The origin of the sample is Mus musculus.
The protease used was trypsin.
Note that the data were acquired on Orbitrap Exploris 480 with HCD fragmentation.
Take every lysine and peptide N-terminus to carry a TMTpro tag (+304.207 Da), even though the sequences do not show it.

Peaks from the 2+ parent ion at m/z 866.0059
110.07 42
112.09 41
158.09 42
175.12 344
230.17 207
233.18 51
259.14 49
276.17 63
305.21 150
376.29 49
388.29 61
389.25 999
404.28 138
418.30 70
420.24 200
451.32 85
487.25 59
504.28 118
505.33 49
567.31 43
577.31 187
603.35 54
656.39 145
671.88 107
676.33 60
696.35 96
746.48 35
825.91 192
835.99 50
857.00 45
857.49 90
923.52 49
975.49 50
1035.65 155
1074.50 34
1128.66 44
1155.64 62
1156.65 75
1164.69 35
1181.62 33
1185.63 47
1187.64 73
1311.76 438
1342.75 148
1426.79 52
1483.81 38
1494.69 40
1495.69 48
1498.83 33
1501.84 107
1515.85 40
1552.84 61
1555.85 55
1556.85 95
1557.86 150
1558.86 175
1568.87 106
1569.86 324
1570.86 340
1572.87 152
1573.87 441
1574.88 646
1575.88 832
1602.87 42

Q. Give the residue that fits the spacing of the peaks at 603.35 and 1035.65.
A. The match is lysine (K) with a TMTpro tag: gap 432.30, residue mass 432.30.

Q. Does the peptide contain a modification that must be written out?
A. The answer is no.

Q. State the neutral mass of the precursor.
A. 1729.997 Da, the result of (m/z minus 1.00728) times 2.

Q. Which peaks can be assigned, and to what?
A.
112.09 → Imm-R-NH3
158.09 → y1-NH3+
175.12 → y1+
259.14 → y2-NH3+
276.17 → y2+
305.21 → cleaved tag
389.25 → y3+
420.24 → b1+
487.25 → y4-NH3+
504.28 → y4+
567.31 → b2+
603.35 → y5+
656.39 → y8++
671.88 → b6++
696.35 → b3+
857.00 → precursor-H2O++
857.49 → precursor-NH3++
1035.65 → y6+
1128.66 → b4+
1164.69 → y7+
1311.76 → y8+
1342.75 → b6+

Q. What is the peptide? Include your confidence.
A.
- DFEKVDLTR	0.99

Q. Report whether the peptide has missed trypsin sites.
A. Missed sites: 1, after K4.

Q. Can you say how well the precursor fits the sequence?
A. The calculated m/z comes out at 866.0003, for an error of +6.5 ppm.

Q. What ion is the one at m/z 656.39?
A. What appears at m/z 656.39 is y8++, namely the last 8 residues (FEKVDLTR), charge 2+.

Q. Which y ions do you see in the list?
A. y1, y2, y3, y4, y5, y6, y7 and y8.